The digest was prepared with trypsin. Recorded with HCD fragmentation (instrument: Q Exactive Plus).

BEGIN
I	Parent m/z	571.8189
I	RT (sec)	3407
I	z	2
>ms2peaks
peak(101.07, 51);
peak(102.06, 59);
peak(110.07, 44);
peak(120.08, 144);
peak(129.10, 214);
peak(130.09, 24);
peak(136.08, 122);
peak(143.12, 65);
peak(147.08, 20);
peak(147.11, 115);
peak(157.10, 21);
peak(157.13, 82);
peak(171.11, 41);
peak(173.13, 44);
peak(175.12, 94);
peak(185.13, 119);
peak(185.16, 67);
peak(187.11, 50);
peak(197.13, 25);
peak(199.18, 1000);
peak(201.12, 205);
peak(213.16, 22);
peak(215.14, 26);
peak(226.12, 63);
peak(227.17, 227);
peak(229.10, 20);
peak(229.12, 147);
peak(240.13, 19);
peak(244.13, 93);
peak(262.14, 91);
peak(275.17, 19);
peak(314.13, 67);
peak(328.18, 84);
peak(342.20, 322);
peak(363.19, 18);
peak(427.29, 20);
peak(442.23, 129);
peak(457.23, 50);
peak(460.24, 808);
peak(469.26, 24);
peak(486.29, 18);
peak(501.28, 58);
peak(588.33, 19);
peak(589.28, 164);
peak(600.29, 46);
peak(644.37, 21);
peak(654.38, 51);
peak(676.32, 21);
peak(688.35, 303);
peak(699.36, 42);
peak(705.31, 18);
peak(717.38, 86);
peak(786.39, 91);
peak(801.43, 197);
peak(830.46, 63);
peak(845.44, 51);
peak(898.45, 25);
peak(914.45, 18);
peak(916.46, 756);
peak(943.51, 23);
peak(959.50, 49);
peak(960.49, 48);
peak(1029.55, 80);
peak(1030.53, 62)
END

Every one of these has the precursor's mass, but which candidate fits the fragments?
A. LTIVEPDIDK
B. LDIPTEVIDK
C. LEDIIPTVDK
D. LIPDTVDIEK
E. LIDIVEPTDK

Answer: E
b and y ions with a match: 5 for A, 6 for B, 3 for C, 4 for D and 11 for E.

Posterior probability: 99%
Marked peaks: 102.06 [Imm-E] | 129.10 [y1-H2O] | 130.09 [y1-NH3] | 147.11 [y1] | 185.16 [internal IV-CO] | 199.18 [a2] | 201.12 [internal ID-CO] | 213.16 [internal IV] | 227.17 [b2] | 229.12 [internal ID] | 244.13 [y2-H2O] | 262.14 [y2] | 314.13 [internal PTD] | 328.18 [internal DIV] | 342.20 [b3] | 363.19 [y3] | 442.23 [y4-H2O] | 457.23 [internal DIVE] | 460.24 [y4] | 589.28 [y5] | 688.35 [y6] | 801.43 [y7] | 898.45 [y8-H2O] | 916.46 [y8] | 1029.55 [y9]